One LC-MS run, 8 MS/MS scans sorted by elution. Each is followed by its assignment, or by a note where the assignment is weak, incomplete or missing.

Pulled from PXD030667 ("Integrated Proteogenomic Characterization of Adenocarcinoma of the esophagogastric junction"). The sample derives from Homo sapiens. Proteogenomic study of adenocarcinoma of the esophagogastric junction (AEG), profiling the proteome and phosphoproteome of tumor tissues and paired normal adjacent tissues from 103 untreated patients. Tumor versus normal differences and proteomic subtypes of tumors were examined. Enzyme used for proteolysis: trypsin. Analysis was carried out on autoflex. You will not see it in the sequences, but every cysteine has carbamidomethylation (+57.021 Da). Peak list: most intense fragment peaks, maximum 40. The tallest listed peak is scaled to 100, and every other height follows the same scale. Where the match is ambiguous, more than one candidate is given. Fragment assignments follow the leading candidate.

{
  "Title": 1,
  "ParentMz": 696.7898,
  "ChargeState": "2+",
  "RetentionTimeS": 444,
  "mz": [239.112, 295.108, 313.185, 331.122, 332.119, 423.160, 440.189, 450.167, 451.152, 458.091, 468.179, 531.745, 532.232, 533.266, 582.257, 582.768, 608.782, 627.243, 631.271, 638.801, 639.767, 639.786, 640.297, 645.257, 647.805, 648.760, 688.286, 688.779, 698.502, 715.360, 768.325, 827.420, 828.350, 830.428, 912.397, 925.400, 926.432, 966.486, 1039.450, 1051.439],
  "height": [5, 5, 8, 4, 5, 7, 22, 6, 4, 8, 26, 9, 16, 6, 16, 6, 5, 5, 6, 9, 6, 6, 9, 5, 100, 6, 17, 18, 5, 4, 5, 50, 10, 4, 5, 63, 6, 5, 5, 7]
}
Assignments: 647.805 (parent-H3PO4^2); 925.400 (y9); 827.420 (y9-H3PO4); 468.179 (b4); 440.189 (a4); 688.286 (parent-NH3^2); 582.257 (y11^2); 828.350 (y8); 531.745 (y10^2); 313.185 (y3-H3PO4); 1051.439 (b11-H3PO4); 533.266 (y11-H3PO4^2); 450.167 (b4-H2O); 639.767 (y12^2); 239.112 (int. TH); 331.122 (b3); 451.152 (b4-NH3)
Putative IDs:
- NDTHPTTGSAS[Phospho]PK, probability 0.70
- NDTHPTTGS[Phospho]ASPK, probability 0.15
- NDTHPTT[Phospho]GSASPK, probability 0.05
Localization is not certain.
Protein: Myeloid cell surface antigen CD33 (CD33, P20138); Protein positions: 297-309

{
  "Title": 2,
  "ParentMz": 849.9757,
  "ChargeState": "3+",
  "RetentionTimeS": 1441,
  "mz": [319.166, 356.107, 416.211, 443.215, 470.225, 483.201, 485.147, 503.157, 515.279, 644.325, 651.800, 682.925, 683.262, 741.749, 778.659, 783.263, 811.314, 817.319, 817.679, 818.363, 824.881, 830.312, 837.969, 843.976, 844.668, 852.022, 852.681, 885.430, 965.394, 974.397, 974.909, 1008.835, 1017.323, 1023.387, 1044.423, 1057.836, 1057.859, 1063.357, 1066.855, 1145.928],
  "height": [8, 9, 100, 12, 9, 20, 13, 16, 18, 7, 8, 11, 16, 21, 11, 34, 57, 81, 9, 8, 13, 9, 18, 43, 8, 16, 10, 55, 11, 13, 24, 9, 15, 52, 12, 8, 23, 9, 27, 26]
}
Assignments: 416.211 (y4); 817.319 (parent-H3PO4^3); 885.430 (y9); 1023.387 (y18^2); 843.976 (parent-H2O^3); 783.263 (b13-H3PO4^2); 1066.855 (b18^2); 1057.859 (b18-H2O^2); 741.749 (b12^2); 515.279 (y5); 503.157 (b4); 1017.323 (b17^2); 485.147 (b4-H2O); 974.397 (y18-H3PO4^2); 443.215 (y9^2); 470.225 (int. PGSEV); 356.107 (b3-H2O); 319.166 (y3); 644.325 (y6)
Putative IDs:
- EEDEPEERS[Phospho]GDET[Phospho]PGSEVPGDK, probability 0.85
Theoretical neutral mass: 2546.9211 Da; Bonds covered: 7 of 21; Protein: Heterogeneous nuclear ribonucleoprotein U-like protein 2 (HNRNPUL2, Q1KMD3); Protein positions: 153-174; Stretches of unproven order: E1-E4, P5-E12, P14-S16, G20-K22

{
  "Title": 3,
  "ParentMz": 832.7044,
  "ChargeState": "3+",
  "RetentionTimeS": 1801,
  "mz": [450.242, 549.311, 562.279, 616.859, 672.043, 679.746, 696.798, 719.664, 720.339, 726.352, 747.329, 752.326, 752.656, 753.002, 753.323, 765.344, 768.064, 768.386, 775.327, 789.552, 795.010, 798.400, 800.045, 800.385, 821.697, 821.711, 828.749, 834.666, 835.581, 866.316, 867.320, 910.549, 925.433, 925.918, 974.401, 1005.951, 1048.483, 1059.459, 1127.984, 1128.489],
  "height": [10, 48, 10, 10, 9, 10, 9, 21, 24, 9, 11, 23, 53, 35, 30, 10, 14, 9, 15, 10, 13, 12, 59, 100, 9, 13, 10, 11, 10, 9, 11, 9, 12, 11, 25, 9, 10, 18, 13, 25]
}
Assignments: 800.385 (parent-H3PO4^3 13C); 800.045 (parent-H3PO4^3); 752.656 (y20^3 13C); 549.311 (b5); 974.401 (y17^2); 1128.489 (y20^2 13C); 752.326 (y20^3); 1059.459 (y19^2); 775.327 (y13^2); 795.010 (y21^3); 1127.984 (y20^2); 450.242 (b4); 765.344 (b14^2); 1005.951 (b19-H3PO4^2)
Putative IDs:
- LQHAVPADDGTTRS[Phospho]PSIDS[Phospho]IQK, probability 0.35
- LQHAVPADDGTTRS[Phospho]PS[Phospho]IDSIQK, probability 0.25
- LQHAVPADDGTTRSPS[Phospho]IDS[Phospho]IQK, probability 0.10
Localization is not certain.

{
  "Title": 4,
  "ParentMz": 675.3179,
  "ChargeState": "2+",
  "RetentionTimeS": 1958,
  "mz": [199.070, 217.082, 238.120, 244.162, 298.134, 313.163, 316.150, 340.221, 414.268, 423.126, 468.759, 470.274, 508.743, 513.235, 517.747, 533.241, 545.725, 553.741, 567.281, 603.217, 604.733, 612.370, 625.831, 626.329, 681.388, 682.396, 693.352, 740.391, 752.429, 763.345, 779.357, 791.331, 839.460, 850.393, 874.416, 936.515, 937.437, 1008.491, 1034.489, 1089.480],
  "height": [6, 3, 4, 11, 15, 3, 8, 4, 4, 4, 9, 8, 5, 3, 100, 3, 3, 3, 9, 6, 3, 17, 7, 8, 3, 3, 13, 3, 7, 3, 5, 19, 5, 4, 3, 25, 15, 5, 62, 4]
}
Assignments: 517.747 (y10^2); 1034.489 (y10); 936.515 (y10-H3PO4); 612.370 (y6); 937.437 (y9); 298.134 (b3-H2O); 244.162 (y2); 567.281 (y11^2); 468.759 (y10-H3PO4^2); 316.150 (b3); 626.329 (parent-H3PO4^2); 752.429 (y8-H3PO4); 199.070 (b2-H2O); 508.743 (y10-H2O^2); 839.460 (y9-H3PO4); 1008.491 (b11-H3PO4); 779.357 (y7); 850.393 (y8); 414.268 (y4); 423.126 (int. PSAS[Phospho]); 340.221 (y3-NH3); 217.082 (b2); 681.388 (y7-H3PO4)
Putative IDs:
- ESVPSAS[Phospho]PTGIPK, probability 0.99
Theoretical neutral mass: 1348.6276 Da; Bonds covered: 8 of 12; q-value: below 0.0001; Protein: Intermembrane lipid transfer protein VPS13D (VPS13D, Q5THJ4); Protein positions: 2073-2085; Stretches of unproven order: E1-S2, P8-T9, G10-I11, P12-K13

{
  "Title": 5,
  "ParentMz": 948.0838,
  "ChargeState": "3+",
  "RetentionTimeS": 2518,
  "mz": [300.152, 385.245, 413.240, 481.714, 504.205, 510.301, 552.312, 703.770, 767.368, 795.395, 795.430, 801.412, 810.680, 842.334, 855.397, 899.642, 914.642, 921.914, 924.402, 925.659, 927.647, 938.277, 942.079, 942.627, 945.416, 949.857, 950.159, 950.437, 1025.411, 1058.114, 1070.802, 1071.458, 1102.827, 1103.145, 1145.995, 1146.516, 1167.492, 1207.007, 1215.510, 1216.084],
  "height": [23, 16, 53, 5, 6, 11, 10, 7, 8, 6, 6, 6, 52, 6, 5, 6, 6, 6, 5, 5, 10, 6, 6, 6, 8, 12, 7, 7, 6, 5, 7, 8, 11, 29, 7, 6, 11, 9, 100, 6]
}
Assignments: 1215.510 (y23^2); 413.240 (b4); 300.152 (b3); 385.245 (a4); 510.301 (b5); 552.312 (y5); 1207.007 (y23-NH3^2); 767.368 (y16^2); 1145.995 (b22^2); 795.430 (y8); 942.079 (parent-H2O^3); 504.205 (int. PYQD); 801.412 (b7)
Putative IDs:
- ADLIPYQDS[Phospho]PEGPDHSSASSGVPNPPK, probability 0.35
- ADLIPYQDSPEGPDHSSAS[Phospho]SGVPNPPK, probability 0.25
- ADLIPYQDSPEGPDHSS[Phospho]ASSGVPNPPK, probability 0.15
- ADLIPYQDSPEGPDHS[Phospho]SASSGVPNPPK, probability 0.05
Localization is not certain.

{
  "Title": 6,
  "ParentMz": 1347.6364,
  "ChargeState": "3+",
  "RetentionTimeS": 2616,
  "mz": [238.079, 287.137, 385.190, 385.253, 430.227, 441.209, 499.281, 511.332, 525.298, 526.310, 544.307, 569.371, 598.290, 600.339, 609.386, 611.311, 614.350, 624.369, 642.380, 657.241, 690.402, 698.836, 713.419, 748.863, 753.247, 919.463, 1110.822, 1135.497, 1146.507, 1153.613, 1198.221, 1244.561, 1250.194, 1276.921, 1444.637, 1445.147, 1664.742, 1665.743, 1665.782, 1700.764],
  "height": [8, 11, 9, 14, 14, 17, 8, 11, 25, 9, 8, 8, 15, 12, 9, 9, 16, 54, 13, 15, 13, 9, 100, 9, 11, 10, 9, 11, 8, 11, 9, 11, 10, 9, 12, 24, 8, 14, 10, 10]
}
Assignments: 713.419 (b8); 624.369 (b7-H2O); 525.298 (b6-H2O); 1445.147 (y27^2 13C); 441.209 (int. PGNTA); 385.253 (y3); 690.402 (y6); 642.380 (b7); 1444.637 (y27^2); 1153.613 (b13); 1276.921 (y38^3); 1664.742 (y32^2)
Putative IDs:
- IVVGSSVAPGNTAPSPSSPTS[Phospho]PTSDATTSLEM[Oxidation]NNPHAIPR, probability 0.15
- IVVGSSVAPGNTAPSPSS[Phospho]PTSPTSDATTSLEM[Oxidation]NNPHAIPR, probability 0.10
- IVVGSSVAPGNTAPSPSSPTSPTSDATTS[Phospho]LEM[Oxidation]NNPHAIPR, probability 0.05
- IVVGSSVAPGNTAPS[Phospho]PSSPTSPTSDATTSLEM[Oxidation]NNPHAIPR, probability 0.05
Localization is not certain.

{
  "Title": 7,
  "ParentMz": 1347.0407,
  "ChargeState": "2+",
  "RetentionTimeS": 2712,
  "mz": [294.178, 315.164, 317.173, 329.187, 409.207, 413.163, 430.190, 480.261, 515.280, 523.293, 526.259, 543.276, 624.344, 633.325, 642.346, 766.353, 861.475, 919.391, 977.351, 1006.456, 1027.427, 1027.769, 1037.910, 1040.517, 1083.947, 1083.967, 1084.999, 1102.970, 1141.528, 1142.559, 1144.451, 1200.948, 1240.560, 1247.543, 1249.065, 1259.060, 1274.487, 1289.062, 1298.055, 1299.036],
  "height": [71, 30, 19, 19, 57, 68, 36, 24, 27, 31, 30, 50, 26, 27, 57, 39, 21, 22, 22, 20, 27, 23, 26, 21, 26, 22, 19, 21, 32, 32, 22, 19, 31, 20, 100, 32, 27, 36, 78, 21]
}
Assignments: 1298.055 (parent-H3PO4^2); 294.178 (y2); 413.163 (b4-NH3); 409.207 (y3); 642.346 (b6); 543.276 (b5); 766.353 (y6); 430.190 (b4); 1141.528 (b10); 526.259 (b5-NH3); 315.164 (b3); 633.325 (y5-H2O); 515.280 (a5); 624.344 (b6-H2O)
Putative IDs:
- NTVDLVTTCHIHS[Phospho]S[Phospho]SDDEIDFK, probability 0.40
- NTVDLVTTCHIHS[Phospho]SS[Phospho]DDEIDFK, probability 0.20
- NTVDLVTTCHIHSS[Phospho]S[Phospho]DDEIDFK, probability 0.10
- NTVDLVTT[Phospho]CHIHS[Phospho]SSDDEIDFK, probability 0.05
Localization is not certain.

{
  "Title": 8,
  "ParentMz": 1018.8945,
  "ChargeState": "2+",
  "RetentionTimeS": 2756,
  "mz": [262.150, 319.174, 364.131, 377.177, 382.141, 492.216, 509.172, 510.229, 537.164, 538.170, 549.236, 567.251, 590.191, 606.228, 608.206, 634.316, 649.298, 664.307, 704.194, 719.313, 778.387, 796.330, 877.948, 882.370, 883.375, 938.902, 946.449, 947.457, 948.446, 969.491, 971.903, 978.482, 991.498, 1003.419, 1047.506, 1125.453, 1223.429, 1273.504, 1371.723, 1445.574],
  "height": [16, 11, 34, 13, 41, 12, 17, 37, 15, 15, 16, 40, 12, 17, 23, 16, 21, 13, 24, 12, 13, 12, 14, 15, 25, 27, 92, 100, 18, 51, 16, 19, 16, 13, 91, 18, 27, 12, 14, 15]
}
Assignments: 382.141 (b3); 364.131 (b3-H2O); 1223.429 (y10); 649.298 (b6-H2O); 1125.453 (y10-H3PO4); 606.228 (y5-H3PO4); 262.150 (y2); 882.370 (y7-H3PO4); 377.177 (y3); 719.313 (y6-H3PO4); 796.330 (b7-H2O)
Putative IDs:
- MSYLTAM[Oxidation]GADYLS[Phospho]CDSR, probability 0.90
Theoretical neutral mass: 2035.7727 Da; Bonds covered: 4 of 16; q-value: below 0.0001; Protein: Tight junction protein 2 (TJP2, Q9UDY2); Protein positions: 901-917; Stretches of unproven order: M1-Y3, L4-M7, G8-C14, S16-R17